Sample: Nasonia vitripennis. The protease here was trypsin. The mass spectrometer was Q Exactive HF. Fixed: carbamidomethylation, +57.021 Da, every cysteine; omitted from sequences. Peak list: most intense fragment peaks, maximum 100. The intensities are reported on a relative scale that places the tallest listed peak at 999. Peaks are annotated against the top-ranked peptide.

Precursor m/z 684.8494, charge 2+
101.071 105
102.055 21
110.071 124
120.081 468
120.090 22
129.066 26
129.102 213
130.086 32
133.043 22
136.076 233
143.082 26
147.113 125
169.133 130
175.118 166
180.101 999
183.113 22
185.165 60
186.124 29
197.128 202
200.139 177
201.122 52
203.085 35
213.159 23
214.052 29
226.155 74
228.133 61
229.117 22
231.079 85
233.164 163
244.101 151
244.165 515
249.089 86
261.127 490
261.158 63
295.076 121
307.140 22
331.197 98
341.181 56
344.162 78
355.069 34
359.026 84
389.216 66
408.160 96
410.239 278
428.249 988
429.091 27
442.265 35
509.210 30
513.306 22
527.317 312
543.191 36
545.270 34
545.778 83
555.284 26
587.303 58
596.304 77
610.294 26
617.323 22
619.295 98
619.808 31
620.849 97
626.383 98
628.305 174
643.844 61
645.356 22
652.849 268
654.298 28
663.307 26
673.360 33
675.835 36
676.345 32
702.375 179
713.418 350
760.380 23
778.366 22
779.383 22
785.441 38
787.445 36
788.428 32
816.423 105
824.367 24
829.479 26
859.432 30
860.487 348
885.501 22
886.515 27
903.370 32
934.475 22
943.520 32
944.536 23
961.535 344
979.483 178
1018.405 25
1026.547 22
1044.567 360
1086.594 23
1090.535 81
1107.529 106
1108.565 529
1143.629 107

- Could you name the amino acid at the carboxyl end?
  Lysine, i.e. K.

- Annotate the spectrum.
  y4 = 428.249, y10 = 1108.565, y2 = 244.165, b2 = 261.127, F immonium = 120.081, y10-CH4SO = 1044.567, y7 = 713.418, y8 = 860.487, y9 = 961.535, y5 = 527.317, y4-H2O = 410.239, prec-CH4SO(2+) = 652.849, y1-H2O = 129.102, b2-CH4SO = 197.128, y11(2+) = 628.305, y1 = 147.113, int. M(+15.99)M(+15.99) = 295.076, b10-H2O = 1107.529, y11-H2O(2+) = 619.295, y3 = 331.197, y6 = 626.383, b3 = 408.160, int. M(+15.99)T = 249.089, int. M(+15.99)T-H2O = 231.079, y10-H2O(2+) = 545.778, b3-CH4SO = 344.162, y11-CH4SO(2+) = 596.304, y2-H2O = 226.155, int. M(+15.99)M(+15.99)TF = 543.191, prec-H2O(2+) = 675.835, y9-H2O = 943.520, y1-NH3 = 130.086, b4 = 509.210, b7-H2O = 824.367

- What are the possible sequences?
  IM(+15.99)M(+15.99)TFSVVPSPK
ID confidence: 99%
Other possibilities: n/a

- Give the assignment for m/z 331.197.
  m/z 331.197 = y3; the last 3 residues (SPK), charge 1+.

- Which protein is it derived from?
  Tubulin beta chain (100114292, A0A7M7G7H9), residues 163 to 174.